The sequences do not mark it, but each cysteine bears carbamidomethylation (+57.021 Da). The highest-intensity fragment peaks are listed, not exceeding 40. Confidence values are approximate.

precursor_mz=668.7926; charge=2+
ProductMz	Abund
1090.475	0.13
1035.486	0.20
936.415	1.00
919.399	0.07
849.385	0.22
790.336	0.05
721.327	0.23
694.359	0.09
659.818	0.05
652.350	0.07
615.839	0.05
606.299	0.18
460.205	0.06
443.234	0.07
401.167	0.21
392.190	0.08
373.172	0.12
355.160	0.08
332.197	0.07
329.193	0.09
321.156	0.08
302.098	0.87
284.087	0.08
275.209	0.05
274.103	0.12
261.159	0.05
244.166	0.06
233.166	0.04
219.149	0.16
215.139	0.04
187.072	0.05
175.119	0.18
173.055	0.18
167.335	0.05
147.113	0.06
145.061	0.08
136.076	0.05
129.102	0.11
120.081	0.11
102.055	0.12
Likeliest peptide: N[Deamidated]GEVSQDYNGPR, 98%
PTMs: deamidation on N1
Theoretical neutral mass: 1335.5691 Da
Precursor error: +1.1 ppm
Matched intensity: 73%
Bonds covered: 9 of 11
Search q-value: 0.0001
From protein: Protein disulfide-isomerase (PSYICH_LOCUS4166, A0A9P0CMB4)
Position in protein: 105-116
Species: Psylliodes chrysocephalus
Identified fragments: 175.119 -> y1; 329.193 -> y3; 443.234 -> y4; 606.299 -> y5; 721.327 -> y6; 849.385 -> y7; 936.415 -> y8; 1035.486 -> y9; 173.055 -> b2; 302.098 -> b3; 401.167 -> b4; 919.399 -> y8-NH3; 284.087 -> b3-H2O; 145.061 -> a2; 274.103 -> a3; 373.172 -> a4; 187.072 -> int GE; 102.055 -> immonium E; 136.076 -> immonium Y

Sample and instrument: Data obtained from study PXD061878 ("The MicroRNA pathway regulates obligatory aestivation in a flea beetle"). Sample organism: Psylliodes chrysocephalus. Experimental condition: material: whole body, adult females (pool of 4). The protease used was trypsin. Run on Q Exactive, fragmented with HCD.